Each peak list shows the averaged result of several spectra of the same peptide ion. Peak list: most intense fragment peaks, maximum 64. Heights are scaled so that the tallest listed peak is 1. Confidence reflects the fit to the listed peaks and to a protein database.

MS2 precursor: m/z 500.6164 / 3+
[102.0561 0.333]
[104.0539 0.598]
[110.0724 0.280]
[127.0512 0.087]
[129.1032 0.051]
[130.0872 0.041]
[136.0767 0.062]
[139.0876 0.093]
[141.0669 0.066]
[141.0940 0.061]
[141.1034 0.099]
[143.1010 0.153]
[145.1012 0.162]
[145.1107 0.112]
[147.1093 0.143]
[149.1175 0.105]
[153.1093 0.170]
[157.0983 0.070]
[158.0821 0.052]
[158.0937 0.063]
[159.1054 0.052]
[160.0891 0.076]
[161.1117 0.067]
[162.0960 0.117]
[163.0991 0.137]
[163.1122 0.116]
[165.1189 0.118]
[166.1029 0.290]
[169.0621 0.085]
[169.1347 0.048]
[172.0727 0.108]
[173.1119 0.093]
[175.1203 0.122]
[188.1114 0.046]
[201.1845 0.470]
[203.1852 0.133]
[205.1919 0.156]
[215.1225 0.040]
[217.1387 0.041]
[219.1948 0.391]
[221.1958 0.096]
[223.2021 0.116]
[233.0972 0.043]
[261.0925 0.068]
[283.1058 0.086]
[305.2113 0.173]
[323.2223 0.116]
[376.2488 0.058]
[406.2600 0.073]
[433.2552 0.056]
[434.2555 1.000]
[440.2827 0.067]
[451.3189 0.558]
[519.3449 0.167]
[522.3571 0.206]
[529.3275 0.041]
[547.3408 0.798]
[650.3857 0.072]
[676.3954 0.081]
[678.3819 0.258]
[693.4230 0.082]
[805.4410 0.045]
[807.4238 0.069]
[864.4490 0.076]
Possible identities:
#1 [iTRAQ8plex]-ELMEGNAK[iTRAQ8plex], probability 70%
#2 [iTRAQ8plex]-EIMEGNAK[iTRAQ8plex], probability 25%
Explained peaks (first sequence): b1+ 434.2555, b2+ 547.3408, M immonium 104.0539, y1+ 451.3189, E immonium 102.0561, b3+ 678.3819, y2+ 522.3571, whole tag 305.2113, a2+ 519.3449, int GN 172.0727, y4+ 693.4230, y4-NH3+ 676.3954, b5+ 864.4490, a1+ 406.2600, a3+ 650.3857, b4+ 807.4238, int ME 261.0925, y5-NH3+ 805.4410, int ME-CO 233.0972, b2-H2O+ 529.3275

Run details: Sampled organism(s): Escherichia coli. Ions fragmented via HCD.